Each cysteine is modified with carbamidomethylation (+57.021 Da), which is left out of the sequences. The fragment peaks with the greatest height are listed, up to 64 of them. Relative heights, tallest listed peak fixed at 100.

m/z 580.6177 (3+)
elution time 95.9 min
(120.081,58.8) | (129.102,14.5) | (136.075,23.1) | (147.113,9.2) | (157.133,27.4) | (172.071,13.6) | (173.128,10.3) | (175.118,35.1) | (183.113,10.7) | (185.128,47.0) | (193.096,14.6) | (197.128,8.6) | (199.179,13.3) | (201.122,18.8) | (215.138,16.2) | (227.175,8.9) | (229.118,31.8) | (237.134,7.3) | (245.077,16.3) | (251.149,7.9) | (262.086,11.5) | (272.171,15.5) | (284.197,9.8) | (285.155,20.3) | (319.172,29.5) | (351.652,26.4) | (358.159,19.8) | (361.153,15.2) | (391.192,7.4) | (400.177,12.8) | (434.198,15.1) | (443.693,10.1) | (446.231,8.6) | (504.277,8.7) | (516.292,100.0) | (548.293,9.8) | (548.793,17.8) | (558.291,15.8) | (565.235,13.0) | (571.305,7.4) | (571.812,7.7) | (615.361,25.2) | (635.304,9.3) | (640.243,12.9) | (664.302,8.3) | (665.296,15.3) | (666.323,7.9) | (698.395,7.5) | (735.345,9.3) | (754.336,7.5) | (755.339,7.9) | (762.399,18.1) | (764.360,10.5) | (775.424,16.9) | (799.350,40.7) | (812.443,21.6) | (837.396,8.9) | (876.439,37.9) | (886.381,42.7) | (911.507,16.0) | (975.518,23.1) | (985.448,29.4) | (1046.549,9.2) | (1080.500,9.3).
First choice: IDELGNLVSPHMN[Deamidated]GSR (prob. 99%)
Mass error: +0.3 ppm
Protein: Protein cordon-bleu (Cobl, Q5NBX1)
Location: 808-823
Protein's organism: Mus musculus
Precursor neutral mass: 1738.831 Da
Ions assigned: 886.381 y8, 799.350 y7, 175.118 y1, 229.118 b2, 319.172 y3, 985.448 y9, 351.652 y6++, 285.155 int LGN, 358.159 b3, 201.122 a2, 434.198 y4, 565.235 y5, 400.177 y7++, 443.693 y8++, 635.304 y12++

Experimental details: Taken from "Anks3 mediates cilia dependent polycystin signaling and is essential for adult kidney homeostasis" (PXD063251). Sample source (organism): Mus musculus. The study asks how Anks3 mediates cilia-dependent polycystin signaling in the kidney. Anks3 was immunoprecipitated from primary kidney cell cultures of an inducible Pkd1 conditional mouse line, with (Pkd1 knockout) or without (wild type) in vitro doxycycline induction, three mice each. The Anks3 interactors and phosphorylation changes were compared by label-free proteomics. Experimental condition: strain: Pkd1 flox/flox; Pax8rtTA; TetOCre; material: primary kidney cell culture; extract: anti-Anks3 immunoprecipitate, 75 kDa gel band. The peptides come from proteins digested with trypsin. Spectrometer: Q Exactive Plus.